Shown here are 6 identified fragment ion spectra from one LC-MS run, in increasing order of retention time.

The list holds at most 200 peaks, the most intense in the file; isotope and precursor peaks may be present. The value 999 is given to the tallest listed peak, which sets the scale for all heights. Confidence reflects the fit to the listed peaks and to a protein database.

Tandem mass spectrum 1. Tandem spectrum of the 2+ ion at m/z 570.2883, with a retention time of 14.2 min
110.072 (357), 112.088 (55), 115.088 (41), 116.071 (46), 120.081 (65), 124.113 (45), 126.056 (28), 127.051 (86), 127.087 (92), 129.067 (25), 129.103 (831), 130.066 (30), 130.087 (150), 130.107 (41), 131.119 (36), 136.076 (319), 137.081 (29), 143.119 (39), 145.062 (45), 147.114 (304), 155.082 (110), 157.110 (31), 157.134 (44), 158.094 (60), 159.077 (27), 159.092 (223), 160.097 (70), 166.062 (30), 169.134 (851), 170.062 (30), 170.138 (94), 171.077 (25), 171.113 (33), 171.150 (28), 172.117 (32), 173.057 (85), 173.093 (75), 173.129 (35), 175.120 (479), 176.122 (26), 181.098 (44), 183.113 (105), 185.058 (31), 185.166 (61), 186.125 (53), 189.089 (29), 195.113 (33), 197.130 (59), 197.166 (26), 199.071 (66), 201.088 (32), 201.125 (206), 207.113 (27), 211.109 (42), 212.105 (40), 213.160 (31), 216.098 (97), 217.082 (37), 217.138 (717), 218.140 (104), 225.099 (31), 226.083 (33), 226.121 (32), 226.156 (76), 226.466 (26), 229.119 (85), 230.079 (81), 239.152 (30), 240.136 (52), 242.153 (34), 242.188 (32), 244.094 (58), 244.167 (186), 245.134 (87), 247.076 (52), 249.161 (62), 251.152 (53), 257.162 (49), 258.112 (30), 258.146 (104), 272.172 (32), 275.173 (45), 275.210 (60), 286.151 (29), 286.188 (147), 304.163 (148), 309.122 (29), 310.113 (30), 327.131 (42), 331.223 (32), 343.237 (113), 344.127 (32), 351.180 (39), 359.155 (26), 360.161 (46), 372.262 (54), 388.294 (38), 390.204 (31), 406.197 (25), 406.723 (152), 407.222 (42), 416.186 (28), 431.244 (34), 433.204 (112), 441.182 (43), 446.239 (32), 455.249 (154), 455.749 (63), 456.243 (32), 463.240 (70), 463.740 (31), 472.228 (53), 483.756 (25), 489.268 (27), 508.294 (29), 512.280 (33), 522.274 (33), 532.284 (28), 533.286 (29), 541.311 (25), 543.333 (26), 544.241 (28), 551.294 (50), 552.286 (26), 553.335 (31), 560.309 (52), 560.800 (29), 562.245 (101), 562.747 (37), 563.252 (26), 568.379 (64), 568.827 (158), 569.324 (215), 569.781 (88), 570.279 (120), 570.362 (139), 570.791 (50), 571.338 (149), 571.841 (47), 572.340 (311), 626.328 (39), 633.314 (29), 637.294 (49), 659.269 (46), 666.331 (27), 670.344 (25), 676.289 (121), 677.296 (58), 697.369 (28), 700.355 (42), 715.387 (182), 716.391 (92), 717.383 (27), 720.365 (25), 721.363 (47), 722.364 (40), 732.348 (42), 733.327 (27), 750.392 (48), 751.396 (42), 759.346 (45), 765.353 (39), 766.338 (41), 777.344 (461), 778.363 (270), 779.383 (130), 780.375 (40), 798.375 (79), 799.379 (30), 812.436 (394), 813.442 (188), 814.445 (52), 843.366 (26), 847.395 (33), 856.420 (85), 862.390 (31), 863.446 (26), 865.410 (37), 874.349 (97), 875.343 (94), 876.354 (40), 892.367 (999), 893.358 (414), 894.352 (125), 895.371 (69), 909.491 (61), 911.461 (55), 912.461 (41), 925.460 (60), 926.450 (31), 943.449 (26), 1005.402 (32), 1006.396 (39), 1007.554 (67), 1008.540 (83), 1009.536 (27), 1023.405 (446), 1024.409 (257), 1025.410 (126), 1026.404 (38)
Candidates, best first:
1. EVLGDHVDQK [fairly high, 90%]
Interpreted peaks: 147.11 [y1 +K], 275.17 [y2 +Q], 390.20 [y3 +D], 489.27 [y4 +V], 626.33 [y5 +H], 798.38 [y7 +GD], 911.46 [y8 +L], 229.12 [b2 +EV], 865.41 [b8], 433.20 [b8^2+], 129.10 [y1-H2O], 130.09 [y1-NH3], 257.16 [y2-H2O], 258.15 [y2-NH3], 780.38 [y7-H2O], 211.11 [b2-H2O], 847.40 [b8-H2O], 201.13 [a2], 110.07 [imm. H], 130.11 [y1-H2O 13C], 799.38 [y7 13C], 912.46 [y8 13C]

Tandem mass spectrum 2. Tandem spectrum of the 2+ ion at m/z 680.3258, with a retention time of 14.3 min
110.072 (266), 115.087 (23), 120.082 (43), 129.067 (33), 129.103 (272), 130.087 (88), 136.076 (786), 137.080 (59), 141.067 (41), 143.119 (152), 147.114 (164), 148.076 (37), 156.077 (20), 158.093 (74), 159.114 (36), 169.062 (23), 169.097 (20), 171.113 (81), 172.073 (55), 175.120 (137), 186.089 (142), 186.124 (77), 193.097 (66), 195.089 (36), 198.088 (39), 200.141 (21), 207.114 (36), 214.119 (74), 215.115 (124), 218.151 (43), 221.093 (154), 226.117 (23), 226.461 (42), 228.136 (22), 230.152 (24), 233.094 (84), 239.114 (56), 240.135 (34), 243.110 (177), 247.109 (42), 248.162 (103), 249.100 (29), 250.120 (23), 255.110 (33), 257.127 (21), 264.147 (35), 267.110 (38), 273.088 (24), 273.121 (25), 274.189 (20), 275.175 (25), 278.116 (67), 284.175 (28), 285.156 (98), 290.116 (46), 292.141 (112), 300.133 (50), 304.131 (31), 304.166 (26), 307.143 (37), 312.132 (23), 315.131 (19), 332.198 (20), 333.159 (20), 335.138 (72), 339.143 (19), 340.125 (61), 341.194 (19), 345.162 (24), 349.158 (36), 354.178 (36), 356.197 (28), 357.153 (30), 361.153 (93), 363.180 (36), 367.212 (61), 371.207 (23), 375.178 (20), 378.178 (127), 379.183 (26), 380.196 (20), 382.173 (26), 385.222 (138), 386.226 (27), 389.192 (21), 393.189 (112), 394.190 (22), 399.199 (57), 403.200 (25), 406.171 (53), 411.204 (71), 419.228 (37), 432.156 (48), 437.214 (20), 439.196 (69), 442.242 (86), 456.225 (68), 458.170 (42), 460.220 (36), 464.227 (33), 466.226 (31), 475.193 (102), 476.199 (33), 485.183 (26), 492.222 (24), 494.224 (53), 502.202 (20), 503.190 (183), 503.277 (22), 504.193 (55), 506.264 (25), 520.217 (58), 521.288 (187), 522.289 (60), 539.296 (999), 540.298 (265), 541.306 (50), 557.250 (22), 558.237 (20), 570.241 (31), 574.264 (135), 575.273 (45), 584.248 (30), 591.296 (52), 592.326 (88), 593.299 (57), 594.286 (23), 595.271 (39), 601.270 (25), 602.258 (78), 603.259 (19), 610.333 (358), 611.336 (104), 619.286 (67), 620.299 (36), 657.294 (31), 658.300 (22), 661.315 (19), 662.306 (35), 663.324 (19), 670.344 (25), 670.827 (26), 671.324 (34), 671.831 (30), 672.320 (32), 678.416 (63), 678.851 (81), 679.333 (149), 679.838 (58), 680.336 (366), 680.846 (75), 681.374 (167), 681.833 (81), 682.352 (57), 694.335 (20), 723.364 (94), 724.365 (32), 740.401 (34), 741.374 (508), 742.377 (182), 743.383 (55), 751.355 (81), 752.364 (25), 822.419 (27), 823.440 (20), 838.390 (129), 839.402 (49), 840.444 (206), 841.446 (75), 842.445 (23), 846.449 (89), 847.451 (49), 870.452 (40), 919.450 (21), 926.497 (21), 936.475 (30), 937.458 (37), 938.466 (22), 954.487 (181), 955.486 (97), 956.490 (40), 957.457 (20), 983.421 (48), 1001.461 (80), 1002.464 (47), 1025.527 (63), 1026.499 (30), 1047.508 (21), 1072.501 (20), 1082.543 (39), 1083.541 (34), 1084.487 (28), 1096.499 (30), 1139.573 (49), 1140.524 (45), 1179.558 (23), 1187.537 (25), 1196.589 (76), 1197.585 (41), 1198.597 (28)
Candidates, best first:
1. YGGGANVMAPGHTK [high, 99%]
Interpreted peaks: 147.11 [y1 +K], 248.16 [y2 +T], 385.22 [y3 +H], 442.24 [y4 +G], 539.30 [y5 +P], 610.33 [y6 +A], 741.37 [y7 +M], 840.44 [y8 +V], 954.49 [y9 +N], 1025.53 [y10 +A], 1082.54 [y11 +G], 1139.57 [y12 +G], 1196.59 [y13 +G], 221.09 [b2 +YG], 278.12 [b3 +G], 335.14 [b4 +G], 406.17 [b5 +A], 520.22 [b6 +N], 619.29 [b7 +V], 129.10 [y1-H2O], 130.09 [y1-NH3], 230.15 [y2-H2O], 367.21 [y3-H2O], 521.29 [y5-H2O], 592.33 [y6-H2O], 723.36 [y7-H2O], 936.48 [y9-H2O], 937.46 [y9-NH3], 1179.56 [y13-NH3], 502.20 [b6-H2O], 503.19 [b6-NH3], 601.27 [b7-H2O], 602.26 [b7-NH3], 193.10 [a2], 250.12 [a3], 307.14 [a4], 378.18 [a5], 492.22 [a6], 591.30 [a7], 671.32 [parent-H2O^2+], 129.07 [int GA], 158.09 [int AN-CO], 169.10 [int AP], 172.07 [int GGG], 186.09 [int AN], 186.12 [int NV-CO], 195.09 [int GH], 214.12 [int NV], 239.11 [int HT], 243.11 [int GAN], 285.16 [int ANV], 292.14 [int PGH], 300.13 [int GGAN], 345.16 [int NVM], 363.18 [int APGH], 393.19 [int PGHT], 110.07 [imm. H], 136.08 [imm. Y], 137.08 [imm. Y 13C], 379.18 [a5 13C], 386.23 [y3 13C], 394.19 [int PGHT 13C], 504.19 [b6-NH3 13C], 522.29 [y5-H2O 13C], 540.30 [y5 13C], 541.31 [y5 13C2], 603.26 [b7-NH3 13C], 611.34 [y6 13C], 671.83 [parent-H2O^2+ 13C], 724.37 [y7-H2O 13C], 742.38 [y7 13C], 743.38 [y7 13C2], 841.45 [y8 13C], 842.45 [y8 13C2], 938.47 [y9-NH3 13C], 955.49 [y9 13C], 956.49 [y9 13C2], 1083.54 [y11 13C], 1197.59 [y13 13C], 1198.60 [y13 13C2]

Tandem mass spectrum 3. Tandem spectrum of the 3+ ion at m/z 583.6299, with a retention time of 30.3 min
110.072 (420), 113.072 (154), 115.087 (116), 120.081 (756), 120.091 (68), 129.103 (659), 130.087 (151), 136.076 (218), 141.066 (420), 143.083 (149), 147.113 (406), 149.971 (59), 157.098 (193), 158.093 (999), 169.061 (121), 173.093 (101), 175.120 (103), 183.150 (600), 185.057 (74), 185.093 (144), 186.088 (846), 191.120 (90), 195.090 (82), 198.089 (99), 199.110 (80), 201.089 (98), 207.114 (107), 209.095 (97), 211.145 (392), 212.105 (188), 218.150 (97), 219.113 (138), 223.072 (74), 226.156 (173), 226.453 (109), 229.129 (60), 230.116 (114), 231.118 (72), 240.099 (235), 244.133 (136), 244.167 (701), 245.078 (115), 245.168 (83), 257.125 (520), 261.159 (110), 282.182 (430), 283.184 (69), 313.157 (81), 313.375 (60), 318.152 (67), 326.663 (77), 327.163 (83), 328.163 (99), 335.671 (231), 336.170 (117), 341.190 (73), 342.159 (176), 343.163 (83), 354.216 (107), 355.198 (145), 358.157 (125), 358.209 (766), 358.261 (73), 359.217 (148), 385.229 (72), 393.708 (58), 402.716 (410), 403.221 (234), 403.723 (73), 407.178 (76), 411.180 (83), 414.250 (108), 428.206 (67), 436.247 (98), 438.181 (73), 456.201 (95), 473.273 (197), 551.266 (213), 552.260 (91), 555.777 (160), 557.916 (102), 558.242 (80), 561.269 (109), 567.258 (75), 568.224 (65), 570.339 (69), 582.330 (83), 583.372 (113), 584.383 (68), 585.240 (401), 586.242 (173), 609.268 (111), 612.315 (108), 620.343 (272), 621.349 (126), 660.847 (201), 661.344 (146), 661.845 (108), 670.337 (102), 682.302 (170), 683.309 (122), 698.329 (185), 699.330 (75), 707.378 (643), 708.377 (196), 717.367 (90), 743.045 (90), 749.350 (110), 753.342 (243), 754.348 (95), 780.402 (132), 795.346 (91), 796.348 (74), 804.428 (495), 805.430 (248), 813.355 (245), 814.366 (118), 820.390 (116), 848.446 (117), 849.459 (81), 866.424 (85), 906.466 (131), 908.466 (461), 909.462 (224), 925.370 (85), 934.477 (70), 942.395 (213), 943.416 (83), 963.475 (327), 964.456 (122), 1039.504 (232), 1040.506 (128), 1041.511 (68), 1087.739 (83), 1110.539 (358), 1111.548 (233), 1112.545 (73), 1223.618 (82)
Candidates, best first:
1. NAAATPLAMGAGHIDPNK [high, 99%]
Interpreted peaks: 147.11 [y1 +K], 261.16 [y2 +N], 358.21 [y3 +P], 780.40 [y7], 908.47 [y9 +GA], 1039.50 [y10 +M], 1110.54 [y11 +A], 555.78 [y11^2+], 1223.62 [y12 +L], 612.32 [y12^2+], 660.85 [y13^2+ +P], 186.09 [b2 +NA], 257.13 [b3 +A], 328.16 [b4 +A], 129.10 [y1-H2O], 130.09 [y1-NH3], 244.13 [y2-NH3], 169.06 [b2-NH3], 240.10 [b3-NH3], 158.09 [a2], 229.13 [a3], 282.18 [int PLA], 110.07 [imm. H], 283.18 [int PLA 13C], 661.34 [y13^2+ 13C], 661.85 [y13^2+ 13C2], 909.46 [y9 13C], 1040.51 [y10 13C], 1041.51 [y10 13C2], 1111.55 [y11 13C], 1112.55 [y11 13C2]
Likely co-fragmented peptide: FGHNEIDEPSFTQPK (3+), giving 244.17 [y2], 342.16 [b3], 456.20 [b4], 473.27 [y4], 585.24 [b5], 620.34 [y5], 698.33 [b6], 707.38 [y6], 804.43 [y7], 813.36 [b7], 942.40 [b8]

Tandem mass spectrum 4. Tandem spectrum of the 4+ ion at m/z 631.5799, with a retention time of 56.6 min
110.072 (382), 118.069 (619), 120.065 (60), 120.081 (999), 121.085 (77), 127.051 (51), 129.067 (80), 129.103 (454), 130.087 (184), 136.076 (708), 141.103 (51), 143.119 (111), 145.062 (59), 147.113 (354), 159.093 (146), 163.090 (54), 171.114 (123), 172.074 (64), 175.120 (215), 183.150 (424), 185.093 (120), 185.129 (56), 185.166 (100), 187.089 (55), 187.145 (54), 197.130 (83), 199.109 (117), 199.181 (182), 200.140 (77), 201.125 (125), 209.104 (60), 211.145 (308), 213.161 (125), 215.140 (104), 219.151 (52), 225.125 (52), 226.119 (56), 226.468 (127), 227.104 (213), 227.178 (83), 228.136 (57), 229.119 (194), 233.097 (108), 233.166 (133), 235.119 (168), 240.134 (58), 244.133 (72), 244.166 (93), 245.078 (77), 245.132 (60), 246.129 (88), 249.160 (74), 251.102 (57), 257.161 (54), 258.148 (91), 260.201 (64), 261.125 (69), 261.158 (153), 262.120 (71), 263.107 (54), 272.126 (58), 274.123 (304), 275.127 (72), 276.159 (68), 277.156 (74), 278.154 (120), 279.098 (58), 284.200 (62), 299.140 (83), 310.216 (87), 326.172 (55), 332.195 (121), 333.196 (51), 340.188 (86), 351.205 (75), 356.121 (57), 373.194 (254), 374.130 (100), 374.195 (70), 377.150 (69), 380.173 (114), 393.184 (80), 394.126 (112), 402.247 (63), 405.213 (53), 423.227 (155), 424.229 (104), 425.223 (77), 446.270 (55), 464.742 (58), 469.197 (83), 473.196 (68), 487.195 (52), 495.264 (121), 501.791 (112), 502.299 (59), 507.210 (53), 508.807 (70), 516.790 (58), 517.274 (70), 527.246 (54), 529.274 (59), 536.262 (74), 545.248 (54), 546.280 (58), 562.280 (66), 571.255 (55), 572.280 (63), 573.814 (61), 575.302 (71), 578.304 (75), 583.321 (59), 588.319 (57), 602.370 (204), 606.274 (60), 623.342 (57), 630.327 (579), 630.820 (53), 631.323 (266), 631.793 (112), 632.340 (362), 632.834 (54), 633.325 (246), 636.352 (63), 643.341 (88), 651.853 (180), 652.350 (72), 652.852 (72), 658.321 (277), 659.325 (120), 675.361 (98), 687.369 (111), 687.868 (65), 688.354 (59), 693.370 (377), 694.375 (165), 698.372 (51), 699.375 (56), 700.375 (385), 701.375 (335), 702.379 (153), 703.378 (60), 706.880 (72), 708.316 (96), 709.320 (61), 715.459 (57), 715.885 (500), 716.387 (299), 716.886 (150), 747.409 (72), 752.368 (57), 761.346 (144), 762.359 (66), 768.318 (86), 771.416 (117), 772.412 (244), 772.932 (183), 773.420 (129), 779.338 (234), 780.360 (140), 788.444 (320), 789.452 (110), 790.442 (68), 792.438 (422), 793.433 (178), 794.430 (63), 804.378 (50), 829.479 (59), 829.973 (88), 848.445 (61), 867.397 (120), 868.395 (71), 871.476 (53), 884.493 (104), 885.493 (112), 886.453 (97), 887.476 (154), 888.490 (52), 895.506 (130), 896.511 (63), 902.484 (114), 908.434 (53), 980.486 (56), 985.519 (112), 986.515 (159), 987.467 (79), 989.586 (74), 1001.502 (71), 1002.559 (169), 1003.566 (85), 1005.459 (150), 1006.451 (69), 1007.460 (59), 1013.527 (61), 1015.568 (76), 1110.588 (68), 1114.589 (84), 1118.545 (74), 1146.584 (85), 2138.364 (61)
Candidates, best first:
1. GGFDYDLVIIGAGVGGHGAALHAVEK [fairly high, 90%]
Interpreted peaks: 147.11 [y1 +K], 276.16 [y2 +E], 446.27 [y4 +AV], 583.32 [y5 +H], 895.51 [y9], 516.79 [y10^2+ +H], 1146.58 [y12 +GG], 573.81 [y12^2+], 623.34 [y13^2+ +V], 651.85 [y14^2+ +G], 687.37 [y15^2+ +A], 715.89 [y16^2+ +G], 772.41 [y17^2+ +I], 262.12 [b3 +GGF], 377.15 [b4 +D], 768.32 [b7 +YDL], 867.40 [b8 +V], 980.49 [b9 +I], 693.37 [b22^3+], 129.10 [y1-H2O], 130.09 [y1-NH3], 258.15 [y2-H2O], 340.19 [y6-NH3^2+], 643.34 [y14-NH3^2+], 706.88 [y16-H2O^2+], 228.14 [int AGV], 284.20 [int IIG], 394.13 [int DYD], 507.21 [int DYDL], 110.07 [imm. H], 120.08 [imm. F], 136.08 [imm. Y], 121.09 [imm. F 13C], 652.35 [y14^2+ 13C], 652.85 [y14^2+ 13C2], 687.87 [y15^2+ 13C], 716.39 [y16^2+ 13C], 716.89 [y16^2+ 13C2], 868.40 [b8 13C], 896.51 [y9 13C]

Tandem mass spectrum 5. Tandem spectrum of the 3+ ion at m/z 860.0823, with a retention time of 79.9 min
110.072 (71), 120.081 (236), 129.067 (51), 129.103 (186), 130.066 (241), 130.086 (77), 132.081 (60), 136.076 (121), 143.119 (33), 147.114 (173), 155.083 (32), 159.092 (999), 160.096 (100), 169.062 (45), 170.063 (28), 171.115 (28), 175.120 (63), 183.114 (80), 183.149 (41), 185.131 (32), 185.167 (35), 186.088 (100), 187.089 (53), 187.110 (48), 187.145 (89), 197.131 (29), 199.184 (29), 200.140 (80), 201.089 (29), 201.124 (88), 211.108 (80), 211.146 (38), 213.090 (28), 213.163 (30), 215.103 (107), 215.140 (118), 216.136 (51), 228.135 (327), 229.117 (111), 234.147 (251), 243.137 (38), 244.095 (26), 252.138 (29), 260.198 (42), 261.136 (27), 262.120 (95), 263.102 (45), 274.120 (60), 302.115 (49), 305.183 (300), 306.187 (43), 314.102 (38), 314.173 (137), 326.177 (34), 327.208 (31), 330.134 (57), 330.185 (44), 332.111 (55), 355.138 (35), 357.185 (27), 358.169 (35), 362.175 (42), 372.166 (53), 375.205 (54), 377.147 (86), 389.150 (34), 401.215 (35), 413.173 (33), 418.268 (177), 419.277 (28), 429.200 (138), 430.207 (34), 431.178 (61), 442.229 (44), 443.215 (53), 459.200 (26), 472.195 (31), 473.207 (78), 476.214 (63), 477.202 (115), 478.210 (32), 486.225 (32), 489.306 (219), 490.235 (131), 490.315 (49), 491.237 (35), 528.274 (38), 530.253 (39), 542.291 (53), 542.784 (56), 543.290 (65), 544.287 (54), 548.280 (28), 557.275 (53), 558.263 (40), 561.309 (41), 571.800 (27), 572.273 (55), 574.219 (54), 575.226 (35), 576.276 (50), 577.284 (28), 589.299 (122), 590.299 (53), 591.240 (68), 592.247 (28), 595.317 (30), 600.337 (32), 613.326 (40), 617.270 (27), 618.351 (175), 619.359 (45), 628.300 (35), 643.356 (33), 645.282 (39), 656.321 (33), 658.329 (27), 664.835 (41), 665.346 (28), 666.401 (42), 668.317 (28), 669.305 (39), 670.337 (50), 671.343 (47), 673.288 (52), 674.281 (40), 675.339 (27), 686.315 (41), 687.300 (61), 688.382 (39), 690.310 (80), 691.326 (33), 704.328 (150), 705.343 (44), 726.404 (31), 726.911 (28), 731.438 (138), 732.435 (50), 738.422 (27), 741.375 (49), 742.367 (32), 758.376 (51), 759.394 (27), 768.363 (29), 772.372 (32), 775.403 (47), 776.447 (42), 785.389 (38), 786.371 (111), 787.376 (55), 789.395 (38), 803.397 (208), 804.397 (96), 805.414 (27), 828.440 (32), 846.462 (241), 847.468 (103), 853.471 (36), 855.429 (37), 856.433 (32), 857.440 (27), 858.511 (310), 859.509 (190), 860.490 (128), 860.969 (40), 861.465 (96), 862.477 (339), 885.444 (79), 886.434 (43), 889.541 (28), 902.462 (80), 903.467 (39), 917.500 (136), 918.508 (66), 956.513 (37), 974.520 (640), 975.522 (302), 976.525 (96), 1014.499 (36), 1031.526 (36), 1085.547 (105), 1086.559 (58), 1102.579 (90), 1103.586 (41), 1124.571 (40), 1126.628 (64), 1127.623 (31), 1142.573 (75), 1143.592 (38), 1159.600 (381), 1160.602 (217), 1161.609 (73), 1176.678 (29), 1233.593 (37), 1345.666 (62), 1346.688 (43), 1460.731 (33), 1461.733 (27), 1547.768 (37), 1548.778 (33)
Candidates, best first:
1. LNFDVDVVESDWGQGADLEALASK [high, 99%]
Interpreted peaks: 147.11 [y1 +K], 234.15 [y2 +S], 305.18 [y3 +A], 418.27 [y4 +L], 489.31 [y5 +A], 618.35 [y6 +E], 731.44 [y7 +L], 846.46 [y8 +D], 917.50 [y9 +A], 974.52 [y10 +G], 1102.58 [y11 +Q], 1159.60 [y12 +G], 228.14 [b2 +LN], 375.21 [b3 +F], 490.24 [b4 +D], 589.30 [b5 +V], 704.33 [b6 +D], 803.40 [b7 +V], 902.46 [b8 +V], 129.10 [y1-H2O], 130.09 [y1-NH3], 216.14 [y2-H2O], 201.12 [y4-NH3^2+], 600.34 [y6-H2O], 956.51 [y10-H2O], 1085.55 [y11-NH3], 542.78 [y11-H2O^2+], 1142.57 [y12-NH3], 664.84 [y13-NH3^2+], 211.11 [b2-NH3], 473.21 [b4-NH3], 572.27 [b5-NH3], 686.32 [b6-H2O], 687.30 [b6-NH3], 785.39 [b7-H2O], 786.37 [b7-NH3], 885.44 [b8-NH3], 200.14 [a2], 561.31 [a5], 775.40 [a7], 129.07 [int GA], 185.13 [int AL], 186.09 [int GQ], 187.11 [int DV-CO], 201.09 [int EA], 215.10 [int DV], 215.14 [int LE-CO], 243.14 [int LE], 244.10 [int GAD], 262.12 [int NF], 263.10 [int FD], 274.12 [int DW-CO], 302.12 [int DW], 314.10 [int ESD-H2O], 314.17 [int VDV], 330.13 [int DVD], 332.11 [int ESD], 362.18 [int FDV], 372.17 [int WGQ], 377.15 [int NFD], 389.15 [int SDW], 429.20 [int DVDV], 431.18 [int VESD], 443.22 [int DVVE], 476.21 [int NFDV], 477.20 [int FDVD], 120.08 [imm. F], 159.09 [imm. W], 160.10 [imm. W 13C], 306.19 [y3 13C], 430.21 [int DVDV 13C], 478.21 [int FDVD 13C], 491.24 [b4 13C], 543.29 [y11-H2O^2+ 13C], 590.30 [b5 13C], 619.36 [y6 13C], 732.44 [y7 13C], 787.38 [b7-NH3 13C], 804.40 [b7 13C], 847.47 [y8 13C], 903.47 [b8 13C], 918.51 [y9 13C], 975.52 [y10 13C], 976.53 [y10 13C2], 1086.56 [y11-NH3 13C], 1103.59 [y11 13C], 1160.60 [y12 13C], 1161.61 [y12 13C2]

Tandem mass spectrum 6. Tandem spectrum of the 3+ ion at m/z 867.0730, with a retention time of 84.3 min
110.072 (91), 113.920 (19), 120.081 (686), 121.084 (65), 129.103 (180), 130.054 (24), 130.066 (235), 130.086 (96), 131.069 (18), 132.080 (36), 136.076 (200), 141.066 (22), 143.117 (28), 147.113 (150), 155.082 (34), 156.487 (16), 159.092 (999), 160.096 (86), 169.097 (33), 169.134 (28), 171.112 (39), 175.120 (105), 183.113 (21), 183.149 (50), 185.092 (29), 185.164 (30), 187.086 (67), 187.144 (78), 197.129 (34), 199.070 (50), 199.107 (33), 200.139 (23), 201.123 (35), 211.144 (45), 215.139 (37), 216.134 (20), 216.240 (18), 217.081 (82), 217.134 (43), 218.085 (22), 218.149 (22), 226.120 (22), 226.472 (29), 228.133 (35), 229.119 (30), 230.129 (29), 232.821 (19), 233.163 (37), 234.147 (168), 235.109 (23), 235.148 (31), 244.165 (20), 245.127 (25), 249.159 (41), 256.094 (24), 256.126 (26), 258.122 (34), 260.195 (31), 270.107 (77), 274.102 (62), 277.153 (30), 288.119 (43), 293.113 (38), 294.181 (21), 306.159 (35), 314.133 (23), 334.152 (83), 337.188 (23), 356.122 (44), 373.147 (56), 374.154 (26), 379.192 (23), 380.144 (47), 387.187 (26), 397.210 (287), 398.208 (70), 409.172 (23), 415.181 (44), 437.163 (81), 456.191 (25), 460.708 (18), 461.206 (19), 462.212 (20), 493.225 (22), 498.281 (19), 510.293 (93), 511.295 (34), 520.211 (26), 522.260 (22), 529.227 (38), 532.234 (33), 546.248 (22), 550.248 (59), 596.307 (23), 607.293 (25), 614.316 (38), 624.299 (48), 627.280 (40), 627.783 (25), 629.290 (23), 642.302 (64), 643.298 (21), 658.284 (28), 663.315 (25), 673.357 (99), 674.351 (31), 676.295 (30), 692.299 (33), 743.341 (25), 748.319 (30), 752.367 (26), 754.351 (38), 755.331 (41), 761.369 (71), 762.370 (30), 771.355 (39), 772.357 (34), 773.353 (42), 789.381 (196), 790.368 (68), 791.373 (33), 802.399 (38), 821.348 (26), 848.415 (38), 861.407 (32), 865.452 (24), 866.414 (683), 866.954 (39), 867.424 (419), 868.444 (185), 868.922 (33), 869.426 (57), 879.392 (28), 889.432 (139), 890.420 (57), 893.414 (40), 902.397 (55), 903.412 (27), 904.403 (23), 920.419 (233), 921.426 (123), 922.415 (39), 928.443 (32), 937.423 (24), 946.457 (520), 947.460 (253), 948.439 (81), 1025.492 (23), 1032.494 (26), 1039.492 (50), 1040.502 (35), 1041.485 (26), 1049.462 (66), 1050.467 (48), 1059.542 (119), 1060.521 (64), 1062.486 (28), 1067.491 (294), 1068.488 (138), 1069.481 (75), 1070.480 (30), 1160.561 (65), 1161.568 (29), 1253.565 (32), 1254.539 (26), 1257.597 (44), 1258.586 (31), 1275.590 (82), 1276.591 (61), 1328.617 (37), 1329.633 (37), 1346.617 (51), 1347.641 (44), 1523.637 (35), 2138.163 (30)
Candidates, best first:
1. FPTETGGVMFWADTIGSEYIYSK [high, 99%]
Interpreted peaks: 147.11 [y1 +K], 234.15 [y2 +S], 397.21 [y3 +Y], 199.11 [y3^2+], 510.29 [y4 +I], 673.36 [y5 +Y], 337.19 [y5^2+], 802.40 [y6 +E], 889.43 [y7 +S], 946.46 [y8 +G], 1059.54 [y9 +I], 1275.59 [y11 +DT], 245.13 [b2 +FP], 789.38 [b8], 920.42 [b9 +M], 1067.49 [b10 +F], 1253.57 [b11 +W], 129.10 [y1-H2O], 130.09 [y1-NH3], 216.13 [y2-H2O], 379.19 [y3-H2O], 928.44 [y8-H2O], 1257.60 [y11-H2O], 1328.62 [y12-H2O], 771.36 [b8-H2O], 902.40 [b9-H2O], 1049.46 [b10-H2O], 217.13 [a2], 1039.49 [a10], 861.41 [parent-NH3^3+], 143.12 [int IG-CO], 171.11 [int IG], 187.14 [int TI-CO], 197.13 [int TI-H2O], 199.07 [int DT-H2O], 215.14 [int TI], 217.08 [int DT], 230.13 [int WA-CO], 249.16 [int YI-CO], 256.09 [int GSE-H2O], 258.12 [int WA], 270.11 [int ETG-H2O], 274.10 [int GSE], 277.15 [int YI], 288.12 [int ETG], 293.11 [int EY], 380.14 [int SEY], 387.19 [int DTIG], 120.08 [imm. F], 136.08 [imm. Y], 159.09 [imm. W], 121.08 [imm. F 13C], 160.10 [imm. W 13C], 218.09 [int DT 13C], 235.15 [y2 13C], 511.30 [y4 13C], 772.36 [b8-H2O 13C], 921.43 [b9 13C], 947.46 [y8 13C], 1040.50 [a10 13C], 1050.47 [b10-H2O 13C], 1068.49 [b10 13C], 1276.59 [y11 13C]

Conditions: The enzyme used for digestion was trypsin. MS/MS fragmentation: HCD.